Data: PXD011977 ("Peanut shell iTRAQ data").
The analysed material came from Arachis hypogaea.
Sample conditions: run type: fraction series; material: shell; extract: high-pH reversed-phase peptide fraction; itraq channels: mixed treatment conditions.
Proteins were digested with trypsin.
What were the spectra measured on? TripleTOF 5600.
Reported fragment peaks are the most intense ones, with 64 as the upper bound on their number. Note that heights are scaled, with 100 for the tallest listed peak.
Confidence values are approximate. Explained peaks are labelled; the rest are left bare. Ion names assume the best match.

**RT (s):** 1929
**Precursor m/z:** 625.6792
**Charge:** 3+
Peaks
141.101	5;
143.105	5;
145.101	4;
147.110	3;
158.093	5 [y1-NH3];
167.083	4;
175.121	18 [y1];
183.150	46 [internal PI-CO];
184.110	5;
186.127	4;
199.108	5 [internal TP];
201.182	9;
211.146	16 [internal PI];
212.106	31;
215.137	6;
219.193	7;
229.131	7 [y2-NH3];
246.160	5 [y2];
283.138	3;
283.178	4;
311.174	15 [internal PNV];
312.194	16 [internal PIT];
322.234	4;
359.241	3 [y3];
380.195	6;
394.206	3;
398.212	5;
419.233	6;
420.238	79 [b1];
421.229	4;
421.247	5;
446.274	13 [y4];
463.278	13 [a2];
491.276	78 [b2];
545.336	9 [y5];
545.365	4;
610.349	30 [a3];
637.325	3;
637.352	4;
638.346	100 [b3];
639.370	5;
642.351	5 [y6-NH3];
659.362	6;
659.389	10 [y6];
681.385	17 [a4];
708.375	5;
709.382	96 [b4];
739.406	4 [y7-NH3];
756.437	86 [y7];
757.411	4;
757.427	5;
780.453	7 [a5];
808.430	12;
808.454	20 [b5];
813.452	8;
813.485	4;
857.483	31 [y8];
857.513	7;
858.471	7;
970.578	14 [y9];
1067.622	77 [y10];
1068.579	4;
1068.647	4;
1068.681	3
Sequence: (itraq8)-DAFAVPITPNVSLAR
Match confidence: 0.99
Alternatives: none
Mods: an iTRAQ 8-plex tag on the N-terminus | Matched intensity: 80% | Protein: Ferritin (Ahy_B02g061339, A0A445AKT4) | Position in protein: 72-86 | Organism: Arachis hypogaea | Order taken from the database: none